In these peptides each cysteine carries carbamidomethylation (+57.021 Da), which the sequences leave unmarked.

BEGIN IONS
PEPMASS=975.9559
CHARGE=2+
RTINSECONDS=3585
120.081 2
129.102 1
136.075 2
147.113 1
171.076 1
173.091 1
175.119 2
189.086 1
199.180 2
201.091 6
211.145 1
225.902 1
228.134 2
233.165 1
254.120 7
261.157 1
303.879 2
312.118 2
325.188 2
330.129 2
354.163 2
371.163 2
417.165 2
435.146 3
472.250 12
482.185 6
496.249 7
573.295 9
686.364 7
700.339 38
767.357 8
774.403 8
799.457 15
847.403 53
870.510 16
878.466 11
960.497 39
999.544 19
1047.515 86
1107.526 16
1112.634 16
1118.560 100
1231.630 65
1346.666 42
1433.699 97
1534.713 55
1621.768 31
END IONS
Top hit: EAESTSDLASLFGFSSFR
Certainty: very high
PTMs: none
Theoretical neutral mass: 1949.9007 Da
Bonds covered: 12 of 17
Residues whose order the peaks leave open: E1-E3, G13-F14, S15-F17
Labelled peaks: imm(F) (120.08), internal-ST-H2O (171.08), a2 (173.09), y1 (175.12), internal-ST (189.09), internal-LF-CO (233.17), internal-LF (261.16), b3-H2O (312.12), b3 (330.13), b4 (417.17), y4 (496.25), y6 (700.34), y7 (847.40), y8 (960.50), y9 (1047.52), y10 (1118.56), y11 (1231.63), y12 (1346.67), y13 (1433.70), y15 (1621.77)

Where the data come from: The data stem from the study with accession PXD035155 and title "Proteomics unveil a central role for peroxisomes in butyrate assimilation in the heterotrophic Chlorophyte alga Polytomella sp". Taxonomy: Polytomella sp. SAG 198.80. Sample conditions: strain: SAG 198.80; material: cells; medium: HBP medium with butyrate (1 gC/L); time: exponential growth phase. Peptides were generated by digestion with trypsin. Run on Q Exactive HF.